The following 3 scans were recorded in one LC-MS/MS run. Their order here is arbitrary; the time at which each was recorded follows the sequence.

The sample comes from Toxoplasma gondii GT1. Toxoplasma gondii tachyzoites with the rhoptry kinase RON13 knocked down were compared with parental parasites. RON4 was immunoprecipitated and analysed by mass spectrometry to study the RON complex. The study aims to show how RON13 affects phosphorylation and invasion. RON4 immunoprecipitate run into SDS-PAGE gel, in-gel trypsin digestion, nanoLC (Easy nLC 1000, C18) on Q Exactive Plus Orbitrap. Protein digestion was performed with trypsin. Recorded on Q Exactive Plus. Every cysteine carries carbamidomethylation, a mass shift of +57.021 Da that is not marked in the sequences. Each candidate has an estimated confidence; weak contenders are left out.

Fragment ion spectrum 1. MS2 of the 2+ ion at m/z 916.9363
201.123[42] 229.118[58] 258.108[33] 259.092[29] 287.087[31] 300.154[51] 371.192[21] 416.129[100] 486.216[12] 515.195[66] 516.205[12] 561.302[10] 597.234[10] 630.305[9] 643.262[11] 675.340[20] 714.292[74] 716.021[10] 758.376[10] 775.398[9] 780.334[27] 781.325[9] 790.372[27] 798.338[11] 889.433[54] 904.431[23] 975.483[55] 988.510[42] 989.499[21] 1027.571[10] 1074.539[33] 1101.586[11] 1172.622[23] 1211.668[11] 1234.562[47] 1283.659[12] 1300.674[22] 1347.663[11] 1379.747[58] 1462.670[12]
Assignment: DIAADLCVAEQQGSDLK (0.99)
Peaks accounted for:
201.123[42] [a2] 229.118[58] [b2] 258.108[33] [AAD internal] 259.092[29] [?] 287.087[31] [?] 300.154[51] [b3] 371.192[21] [b4] 416.129[100] [?] 486.216[12] [b5] 515.195[66] [?] 516.205[12] [?] 561.302[10] [?] 597.234[10] [?] 630.305[9] [y6-NH3] 643.262[11] [?] 675.340[20] [?] 714.292[74] [?] 716.021[10] [?] 758.376[10] [y7-NH3] 775.398[9] [y7] 780.334[27] [?] 781.325[9] [?] 790.372[27] [?] 798.338[11] [?] 889.433[54] [?] 904.431[23] [y8] 975.483[55] [y9] 988.510[42] [?] 989.499[21] [?] 1027.571[10] [?] 1074.539[33] [y10] 1101.586[11] [?] 1172.622[23] [?] 1211.668[11] [?] 1234.562[47] [y11] 1283.659[12] [?] 1300.674[22] [?] 1347.663[11] [y12] 1379.747[58] [?] 1462.670[12] [y13]
RT (min): 46.6

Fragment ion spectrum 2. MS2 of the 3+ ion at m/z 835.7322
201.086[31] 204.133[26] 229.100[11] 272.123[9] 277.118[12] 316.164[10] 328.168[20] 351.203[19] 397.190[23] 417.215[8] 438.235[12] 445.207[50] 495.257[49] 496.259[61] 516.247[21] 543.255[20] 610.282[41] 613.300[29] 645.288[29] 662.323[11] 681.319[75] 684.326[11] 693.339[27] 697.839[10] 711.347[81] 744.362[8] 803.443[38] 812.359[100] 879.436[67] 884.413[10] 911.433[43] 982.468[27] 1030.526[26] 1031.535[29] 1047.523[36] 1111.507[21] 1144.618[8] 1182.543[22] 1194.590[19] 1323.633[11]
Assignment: PAPMVSQPAPAFEAEAVMADGSFGK (0.99)
Peaks accounted for:
201.086[31] [EA internal] 204.133[26] [y2] 229.100[11] [PM internal] 272.123[9] [AEA internal] 277.118[12] [FE internal] 316.164[10] [PAF internal] 328.168[20] [PMV internal] 351.203[19] [y3] 397.190[23] [b4] 417.215[8] [?] 438.235[12] [y4] 445.207[50] [PAFE internal] 495.257[49] [y5] 496.259[61] [b5] 516.247[21] [PAFEA internal] 543.255[20] [PMVSQ internal] 610.282[41] [y6] 613.300[29] [PAPAFE internal] 645.288[29] [PAFEAE internal] 662.323[11] [?] 681.319[75] [y7] 684.326[11] [?] 693.339[27] [b7-H2O] 697.839[10] [?] 711.347[81] [b7] 744.362[8] [?] 803.443[38] [?] 812.359[100] [y8] 879.436[67] [b9] 884.413[10] [?] 911.433[43] [y9] 982.468[27] [y10] 1030.526[26] [?] 1031.535[29] [?] 1047.523[36] [b11] 1111.507[21] [y11] 1144.618[8] [?] 1182.543[22] [y12] 1194.590[19] [b12] 1323.633[11] [b13]
RT (min): 52.0

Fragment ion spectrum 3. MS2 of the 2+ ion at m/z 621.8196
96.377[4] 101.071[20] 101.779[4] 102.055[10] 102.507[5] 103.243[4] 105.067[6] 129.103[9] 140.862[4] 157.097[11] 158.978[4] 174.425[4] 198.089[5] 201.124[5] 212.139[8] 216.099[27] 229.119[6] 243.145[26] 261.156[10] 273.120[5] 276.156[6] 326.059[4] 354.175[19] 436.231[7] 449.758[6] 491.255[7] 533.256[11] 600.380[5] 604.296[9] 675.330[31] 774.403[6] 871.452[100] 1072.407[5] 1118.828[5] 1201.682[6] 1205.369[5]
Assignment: VGSQPVAAGAEEK (0.99)
Peaks accounted for:
96.377[4] [?] 101.071[20] [Q immonium] 101.779[4] [?] 102.055[10] [E immonium] 102.507[5] [?] 103.243[4] [?] 105.067[6] [?] 129.103[9] [a2] 140.862[4] [?] 157.097[11] [b2] 158.978[4] [?] 174.425[4] [?] 198.089[5] [SQ-H2O internal] 201.124[5] [?] 212.139[8] [?] 216.099[27] [SQ internal] 229.119[6] [?] 243.145[26] [?] 261.156[10] [?] 273.120[5] [GSQ internal] 276.156[6] [y2] 326.059[4] [?] 354.175[19] [b4-H2O] 436.231[7] [y9++] 449.758[6] [?] 491.255[7] [y10-H2O++] 533.256[11] [y5] 600.380[5] [?] 604.296[9] [y6] 675.330[31] [y7] 774.403[6] [y8] 871.452[100] [y9] 1072.407[5] [?] 1118.828[5] [?] 1201.682[6] [?] 1205.369[5] [?]
RT (min): 18.5